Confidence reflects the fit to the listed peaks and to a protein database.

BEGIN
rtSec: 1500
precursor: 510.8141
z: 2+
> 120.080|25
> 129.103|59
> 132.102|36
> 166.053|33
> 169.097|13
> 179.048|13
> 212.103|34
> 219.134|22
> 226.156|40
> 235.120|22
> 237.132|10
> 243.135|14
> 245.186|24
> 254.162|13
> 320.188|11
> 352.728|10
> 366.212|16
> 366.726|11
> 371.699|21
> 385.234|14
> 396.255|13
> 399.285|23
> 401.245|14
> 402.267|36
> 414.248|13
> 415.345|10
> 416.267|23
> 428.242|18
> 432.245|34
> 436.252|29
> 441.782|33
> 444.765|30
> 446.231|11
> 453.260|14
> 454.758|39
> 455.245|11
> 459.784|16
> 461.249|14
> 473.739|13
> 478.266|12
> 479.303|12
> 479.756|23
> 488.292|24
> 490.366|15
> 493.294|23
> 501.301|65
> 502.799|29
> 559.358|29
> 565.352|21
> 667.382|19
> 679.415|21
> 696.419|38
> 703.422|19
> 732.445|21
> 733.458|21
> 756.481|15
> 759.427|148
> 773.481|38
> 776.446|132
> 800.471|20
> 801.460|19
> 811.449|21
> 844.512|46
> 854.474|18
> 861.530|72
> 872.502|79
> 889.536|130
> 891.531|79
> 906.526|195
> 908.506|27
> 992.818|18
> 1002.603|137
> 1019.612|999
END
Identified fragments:
m/z 132.10: y1
m/z 226.16: b2
m/z 245.19: y2
m/z 565.35: b5
m/z 667.38: y6
m/z 759.43: b7-17
m/z 776.45: b7
m/z 872.50: b8-17
m/z 889.54: b8
Possible identities:
1. KPKPNPNLL, probability 0.95
PTMs: none
Formula: C47H81N13O12
Theoretical neutral mass: 1019.6128 Da
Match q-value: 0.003
Protein's organism: Homo sapiens
Measured neutral mass: 1019.614 Da
Stretches of unproven order: K1-P2, P4-N5, P6-N7
Likely co-fragmented peptide: NPDHSRALI [z=2] - b2 212.10, y5 559.36, y6 696.42, y7 811.45, y8 908.51

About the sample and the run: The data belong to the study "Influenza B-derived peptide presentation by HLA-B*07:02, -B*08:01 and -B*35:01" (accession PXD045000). Organism: Homo sapiens. Sample details: strain: C1R.B*07:02; material: B-lymphoblastoid cells; genotype: transfected with HLA-B*07:02; treatment: uninfected; extract: HLA class I peptides immunopurified with W6/32 antibody; fraction: pool 3. The peptides under study were measured in the absence of a protease digestion step. Run on Q Exactive.